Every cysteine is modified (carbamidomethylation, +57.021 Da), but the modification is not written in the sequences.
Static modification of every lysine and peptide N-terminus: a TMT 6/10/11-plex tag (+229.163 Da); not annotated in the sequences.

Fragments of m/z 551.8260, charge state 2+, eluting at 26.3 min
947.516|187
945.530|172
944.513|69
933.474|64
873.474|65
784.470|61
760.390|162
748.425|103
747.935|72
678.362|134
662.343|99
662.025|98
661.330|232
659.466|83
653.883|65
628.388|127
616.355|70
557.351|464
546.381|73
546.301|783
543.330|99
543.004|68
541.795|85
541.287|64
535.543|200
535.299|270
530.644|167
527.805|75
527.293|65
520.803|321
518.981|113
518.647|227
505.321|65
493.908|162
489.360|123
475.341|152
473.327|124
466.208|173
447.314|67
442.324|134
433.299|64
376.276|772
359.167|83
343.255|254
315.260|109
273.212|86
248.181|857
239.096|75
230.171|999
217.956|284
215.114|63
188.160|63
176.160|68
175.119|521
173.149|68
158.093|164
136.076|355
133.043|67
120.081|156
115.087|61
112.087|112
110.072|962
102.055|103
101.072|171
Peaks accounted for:
mz,ion
112.087,imm. R-NH3
158.093,y1-NH3
175.119,y1
215.114,y2-NH3
230.171,whole tag
315.260,a1
343.255,b1
359.167,y4-NH3
442.324,b2
546.301,y6
557.351,b3
628.388,b4
661.330,y7
760.390,y8
Best candidate: LVN[+0.9840]AVGSGR (99%)
Modifications: deamidation on N3; Calculated mass: 1101.6345 Da; Precursor mass error: +2.7 ppm; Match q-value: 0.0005; Source protein: Secretogranin-2 (Scg2, P10362); Neutral mass: 1101.637 Da; Residues whose order the peaks leave open: V5-G8

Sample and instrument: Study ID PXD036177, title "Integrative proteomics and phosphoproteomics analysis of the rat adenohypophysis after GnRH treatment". Sample species: Rattus norvegicus. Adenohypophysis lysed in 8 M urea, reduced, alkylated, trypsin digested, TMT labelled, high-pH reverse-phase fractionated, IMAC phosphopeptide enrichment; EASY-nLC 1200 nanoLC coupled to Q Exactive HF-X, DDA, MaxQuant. Conditions of this sample: material: adenohypophysis; multiplexed conditions: negative control and GnRH (gonadorelin) treated. The protein sample was treated with trypsin for digestion. Frag. method: HCD.